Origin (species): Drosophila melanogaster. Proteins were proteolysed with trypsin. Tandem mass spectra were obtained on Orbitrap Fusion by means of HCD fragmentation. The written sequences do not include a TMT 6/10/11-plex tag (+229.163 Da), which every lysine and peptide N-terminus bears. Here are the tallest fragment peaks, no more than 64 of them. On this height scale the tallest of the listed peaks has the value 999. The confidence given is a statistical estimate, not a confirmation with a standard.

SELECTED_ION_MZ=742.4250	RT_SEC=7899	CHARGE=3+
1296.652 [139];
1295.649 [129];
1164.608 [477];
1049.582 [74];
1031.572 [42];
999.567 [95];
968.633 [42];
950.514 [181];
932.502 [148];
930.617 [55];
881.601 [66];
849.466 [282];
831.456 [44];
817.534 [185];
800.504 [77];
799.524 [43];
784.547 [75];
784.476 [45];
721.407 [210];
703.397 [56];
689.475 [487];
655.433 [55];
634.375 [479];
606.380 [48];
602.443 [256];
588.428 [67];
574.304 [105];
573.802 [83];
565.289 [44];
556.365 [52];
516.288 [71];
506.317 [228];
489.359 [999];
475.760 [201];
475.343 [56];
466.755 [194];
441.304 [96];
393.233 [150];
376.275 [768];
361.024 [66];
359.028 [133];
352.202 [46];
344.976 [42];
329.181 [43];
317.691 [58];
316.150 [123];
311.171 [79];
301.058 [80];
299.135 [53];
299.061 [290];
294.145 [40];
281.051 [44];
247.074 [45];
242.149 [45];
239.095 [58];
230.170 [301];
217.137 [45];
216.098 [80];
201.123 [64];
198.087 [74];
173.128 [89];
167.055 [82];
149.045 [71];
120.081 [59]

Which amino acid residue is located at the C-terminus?
Lysine, written K.

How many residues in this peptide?
It has 15 residues.

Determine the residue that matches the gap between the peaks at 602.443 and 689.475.
Spacing 87.032 -> serine (S), residue mass 87.032.

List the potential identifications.
YLQSQTVDMLQSIIK - firm, 99%

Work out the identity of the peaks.
173.128 internal-TV-CO; 198.087 internal-QS-H2O; 201.123 internal-TV; 216.098 internal-QS; 230.170 cleaved tag; 242.149 internal-LQ; 247.074 internal-DM; 311.171 internal-LQS-H2O; 316.150 internal-TVD; 329.181 internal-LQS; 376.275 y1; 393.233 b1; 489.359 y2; 506.317 b2; 602.443 y3; 606.380 a3; 634.375 b3; 689.475 y4; 703.397 b4-H2O; 721.407 b4; 799.524 y5-H2O; 800.504 y5-NH3; 817.534 y5; 831.456 b5-H2O; 849.466 b5; 930.617 y6; 932.502 b6-H2O; 950.514 b6; 1031.572 b7-H2O; 1049.582 b7; 1164.608 b8; 1295.649 b9; 1296.652 b9 isotope
Likely co-fragmented peptide: VLNVETNFISPPVIVK, 3+, precursor 743.12. Ions: 475.343 y2; 556.365 b3; 588.428 y3; 655.433 b4; 784.476 b5; 784.547 y5; 881.601 y6; 968.633 y7; 999.567 b7